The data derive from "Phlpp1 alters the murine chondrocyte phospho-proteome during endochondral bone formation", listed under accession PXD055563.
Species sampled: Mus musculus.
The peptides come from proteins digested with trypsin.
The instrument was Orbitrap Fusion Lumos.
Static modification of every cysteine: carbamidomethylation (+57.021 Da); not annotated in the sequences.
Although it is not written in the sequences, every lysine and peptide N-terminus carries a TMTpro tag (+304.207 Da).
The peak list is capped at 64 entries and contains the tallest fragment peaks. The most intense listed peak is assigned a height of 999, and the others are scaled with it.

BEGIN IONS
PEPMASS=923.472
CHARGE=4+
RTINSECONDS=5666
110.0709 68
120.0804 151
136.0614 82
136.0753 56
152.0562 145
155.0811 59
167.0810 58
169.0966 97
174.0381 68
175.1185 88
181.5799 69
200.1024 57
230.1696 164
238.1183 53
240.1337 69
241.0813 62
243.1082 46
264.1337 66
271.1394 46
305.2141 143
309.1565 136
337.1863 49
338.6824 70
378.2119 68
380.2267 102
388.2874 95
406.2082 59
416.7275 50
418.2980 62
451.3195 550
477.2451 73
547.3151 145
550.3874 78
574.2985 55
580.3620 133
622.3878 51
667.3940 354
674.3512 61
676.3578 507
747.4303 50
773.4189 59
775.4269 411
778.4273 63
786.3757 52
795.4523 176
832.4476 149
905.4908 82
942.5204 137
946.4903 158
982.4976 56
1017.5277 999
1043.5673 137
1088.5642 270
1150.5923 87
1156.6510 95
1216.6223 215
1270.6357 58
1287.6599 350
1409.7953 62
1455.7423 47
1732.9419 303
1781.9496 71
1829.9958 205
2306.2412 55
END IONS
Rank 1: GGQEVGNAAQAPAPAAS[Phospho]PPPEGPVLTFQSEK - high
Mods: phosphorylation on S17
Chemical formula: C147[13C]14H255N38[15N]4O54P
Explained intensity: 73%
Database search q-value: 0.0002
Residues whose order the peaks leave open: G1-Q3, P12-A13, P14-S17, P19-E21, G22-V24
Labelled peaks: 451.3195 = y1 | 580.3620 = y2 | 667.3940 = y3 | 795.4523 = y4 | 942.5204 = y5 | 1043.5673 = y6 | 1156.6510 = y7 | 1409.7953 = y10 | 1732.9419 = y13 | 1829.9958 = y14 | 547.3151 = b3 | 676.3578 = b4 | 775.4269 = b5 | 832.4476 = b6 | 946.4903 = b7 | 1017.5277 = b8 | 1088.5642 = b9 | 1216.6223 = b10 | 1287.6599 = b11 | 1455.7423 = b13 | 778.4273 = y4-NH3 | 2306.2412 = y20-H3PO4 | 1270.6357 = b11-NH3 | 747.4303 = a5 | 155.0811 = int GP | 169.0966 = int AP | 200.1024 = int AQ | 240.1337 = int APA | 243.1082 = int GNA | 271.1394 = int VGN | 337.1863 = int APAP | 120.0804 = F immonium | 305.2141 = whole tag